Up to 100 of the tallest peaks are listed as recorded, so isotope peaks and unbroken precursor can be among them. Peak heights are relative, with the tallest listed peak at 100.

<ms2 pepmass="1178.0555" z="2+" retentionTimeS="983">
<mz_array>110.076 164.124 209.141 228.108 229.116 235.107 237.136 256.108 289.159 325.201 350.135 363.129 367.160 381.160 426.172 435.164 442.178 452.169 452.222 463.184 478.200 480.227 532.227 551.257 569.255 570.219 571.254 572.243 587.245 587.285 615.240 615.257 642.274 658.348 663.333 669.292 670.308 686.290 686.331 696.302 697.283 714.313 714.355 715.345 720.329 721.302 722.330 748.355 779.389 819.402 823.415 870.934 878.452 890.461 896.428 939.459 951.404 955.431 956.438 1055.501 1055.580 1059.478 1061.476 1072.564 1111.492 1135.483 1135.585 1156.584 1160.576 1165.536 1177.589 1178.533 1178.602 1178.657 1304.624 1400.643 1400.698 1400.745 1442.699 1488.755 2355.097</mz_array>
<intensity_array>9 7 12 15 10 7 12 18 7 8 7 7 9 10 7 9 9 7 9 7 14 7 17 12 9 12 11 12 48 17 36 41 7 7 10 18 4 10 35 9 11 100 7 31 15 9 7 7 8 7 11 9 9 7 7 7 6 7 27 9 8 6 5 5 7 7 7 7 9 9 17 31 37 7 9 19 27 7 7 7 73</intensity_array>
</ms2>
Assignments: 720.329 [y7+]; 819.402 [y8+ +V]; 956.438 [y9+ +H]; 1156.584 [y11+ +TV]; 1400.698 [y13+ +PF]; 870.934 [y17++]; 939.459 [y18++ +H]; 235.107 [b2+ +YA]; 350.135 [b3+ +D]; 478.200 [b4+ +Q]; 615.257 [b5+ +H]; 714.313 [b6+ +V]; 955.431 [b9+ +PGS]; 696.302 [b6-H2O+]; 697.283 [b6-NH3+]; 686.331 [a6+]; 587.285 [int PGSPFT]
Peptide call: YADQHVPGSPFTVHVGGESSQR
Est. probability: 90%
Formula: C102H151N31O34
Error: -3.2 ppm
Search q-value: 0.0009
Measured neutral mass: 2354.096 Da
Residues whose order the peaks leave open: Y1-A2, P7-S9, P10-F11, T12-V13, G16-R22

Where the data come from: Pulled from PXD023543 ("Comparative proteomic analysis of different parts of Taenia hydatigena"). Source species: Taenia hydatigena. enzyme=trypsin. Mass spectrometer used: TripleTOF 5600.